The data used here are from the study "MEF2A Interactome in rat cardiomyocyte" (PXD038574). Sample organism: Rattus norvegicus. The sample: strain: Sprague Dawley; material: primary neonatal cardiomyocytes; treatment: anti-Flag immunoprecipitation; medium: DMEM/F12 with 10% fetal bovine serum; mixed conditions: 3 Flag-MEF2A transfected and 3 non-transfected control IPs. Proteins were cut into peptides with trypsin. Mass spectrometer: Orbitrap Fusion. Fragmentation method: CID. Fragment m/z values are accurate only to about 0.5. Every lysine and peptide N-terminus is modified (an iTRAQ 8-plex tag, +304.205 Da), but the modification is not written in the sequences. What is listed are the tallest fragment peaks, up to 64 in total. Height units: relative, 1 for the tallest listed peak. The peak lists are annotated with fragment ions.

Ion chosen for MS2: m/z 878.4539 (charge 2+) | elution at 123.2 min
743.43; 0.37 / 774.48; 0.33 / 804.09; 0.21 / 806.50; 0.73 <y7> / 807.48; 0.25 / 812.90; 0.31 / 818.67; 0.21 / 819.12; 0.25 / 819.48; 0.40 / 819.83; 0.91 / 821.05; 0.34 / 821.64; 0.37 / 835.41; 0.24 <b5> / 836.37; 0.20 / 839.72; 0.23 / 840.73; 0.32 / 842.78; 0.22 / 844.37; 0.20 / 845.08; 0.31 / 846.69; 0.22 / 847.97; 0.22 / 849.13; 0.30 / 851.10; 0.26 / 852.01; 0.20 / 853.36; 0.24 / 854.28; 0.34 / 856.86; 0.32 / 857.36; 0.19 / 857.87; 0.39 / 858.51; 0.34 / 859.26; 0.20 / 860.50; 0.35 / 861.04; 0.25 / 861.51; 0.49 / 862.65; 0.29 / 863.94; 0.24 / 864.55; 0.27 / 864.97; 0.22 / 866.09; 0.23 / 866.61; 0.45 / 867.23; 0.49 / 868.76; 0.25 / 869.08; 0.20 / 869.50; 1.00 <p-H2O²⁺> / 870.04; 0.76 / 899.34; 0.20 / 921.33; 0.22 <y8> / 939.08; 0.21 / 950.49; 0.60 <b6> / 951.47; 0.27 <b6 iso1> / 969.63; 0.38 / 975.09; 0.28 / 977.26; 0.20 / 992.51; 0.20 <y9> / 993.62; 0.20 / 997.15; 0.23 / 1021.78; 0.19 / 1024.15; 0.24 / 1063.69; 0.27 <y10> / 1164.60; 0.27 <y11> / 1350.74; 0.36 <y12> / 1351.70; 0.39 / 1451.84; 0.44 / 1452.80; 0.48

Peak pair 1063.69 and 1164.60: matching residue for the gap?
The interval measures 100.91 and matches threonine (T), residue mass 101.05.

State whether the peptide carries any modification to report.
No.

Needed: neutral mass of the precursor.
Subtract 1.00728 from the m/z and multiply the result by 2: 1754.893 Da.

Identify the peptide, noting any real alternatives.
TWTAADFAAQITR
Match confidence: 98%
Competing matches: none in contention

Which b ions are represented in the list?
b5 and b6.